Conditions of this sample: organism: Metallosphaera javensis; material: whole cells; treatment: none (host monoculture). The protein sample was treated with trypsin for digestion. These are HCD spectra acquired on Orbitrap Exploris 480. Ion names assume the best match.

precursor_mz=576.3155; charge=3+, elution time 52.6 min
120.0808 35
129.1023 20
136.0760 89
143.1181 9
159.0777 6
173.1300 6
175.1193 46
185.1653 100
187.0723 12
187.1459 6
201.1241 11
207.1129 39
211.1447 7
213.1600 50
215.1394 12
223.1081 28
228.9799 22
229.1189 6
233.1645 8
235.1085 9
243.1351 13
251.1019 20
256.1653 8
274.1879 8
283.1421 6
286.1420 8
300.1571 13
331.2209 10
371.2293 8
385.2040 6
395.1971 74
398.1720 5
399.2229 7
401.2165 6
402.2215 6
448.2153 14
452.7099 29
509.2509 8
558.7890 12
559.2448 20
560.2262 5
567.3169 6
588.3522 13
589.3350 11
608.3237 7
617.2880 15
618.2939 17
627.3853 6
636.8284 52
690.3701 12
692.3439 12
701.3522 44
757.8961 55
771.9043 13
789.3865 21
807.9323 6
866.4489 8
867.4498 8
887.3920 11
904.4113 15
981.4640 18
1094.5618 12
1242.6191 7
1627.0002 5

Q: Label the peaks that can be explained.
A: 159.0777 is int EG-28, 175.1193 is y1, 185.1653 is a2, 187.0723 is int EG, 201.1241 is int LN(deam)-28, 213.1600 is b2, 215.1394 is int IE-28, 229.1189 is int LN(deam), 243.1351 is int IE, 256.1653 is int GVV, 286.1420 is int EGV, 300.1571 is int IEG, 331.2209 is y2, 395.1971 is y6^2+, 399.2229 is int VIEG, 452.7099 is y7^2+, 509.2509 is y8^2+, 558.7890 is y9^2+, 608.3237 is y10^2+, 636.8284 is y11^2+, 692.3439 is y12-18^2+, 701.3522 is y12^2+, 757.8961 is y13^2+, 789.3865 is y6, 887.3920 is y7-17, 904.4113 is y7

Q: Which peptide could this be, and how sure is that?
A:
#1 LVIEGVVLN(deam)AEEERR, secure, 99%